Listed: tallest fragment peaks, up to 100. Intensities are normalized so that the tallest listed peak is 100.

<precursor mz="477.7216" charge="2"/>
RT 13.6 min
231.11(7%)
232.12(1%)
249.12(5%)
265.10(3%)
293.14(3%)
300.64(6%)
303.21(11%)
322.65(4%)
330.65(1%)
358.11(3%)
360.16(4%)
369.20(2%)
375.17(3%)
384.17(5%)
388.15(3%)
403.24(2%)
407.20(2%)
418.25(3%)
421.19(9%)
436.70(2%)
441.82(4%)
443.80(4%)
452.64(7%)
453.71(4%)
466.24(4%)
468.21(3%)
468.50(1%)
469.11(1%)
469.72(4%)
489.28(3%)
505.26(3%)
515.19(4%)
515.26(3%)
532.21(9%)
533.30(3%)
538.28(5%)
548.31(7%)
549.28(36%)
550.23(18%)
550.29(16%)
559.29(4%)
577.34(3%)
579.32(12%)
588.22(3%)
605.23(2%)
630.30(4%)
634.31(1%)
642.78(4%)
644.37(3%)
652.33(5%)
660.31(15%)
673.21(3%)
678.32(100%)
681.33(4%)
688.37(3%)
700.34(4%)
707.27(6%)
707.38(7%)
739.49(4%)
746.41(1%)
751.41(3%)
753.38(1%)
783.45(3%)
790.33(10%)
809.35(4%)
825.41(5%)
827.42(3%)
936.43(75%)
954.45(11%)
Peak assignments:
- y_5, 678.32
- y_4, 549.28
- y_5-H2O, 660.31
- y_2, 303.21
- b_6-H2O, 790.33
- a_2, 249.12
- y_6, 825.41
- b_3-H2O, 388.15
- y_3, 418.25
- y_5-H2O++, 330.65
Hits: {"EFEMDRK": "99%"}
Elemental formula: C40H63N11O14S
Precursor error: +1.0 ppm
Intensity explained: 36%
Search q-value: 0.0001
Neutral mass: 953.429 Da

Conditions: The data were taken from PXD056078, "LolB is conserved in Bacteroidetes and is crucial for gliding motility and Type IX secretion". Derived from Flavobacterium johnsoniae. Cleavage enzyme: trypsin. Instrument = timsTOF Pro.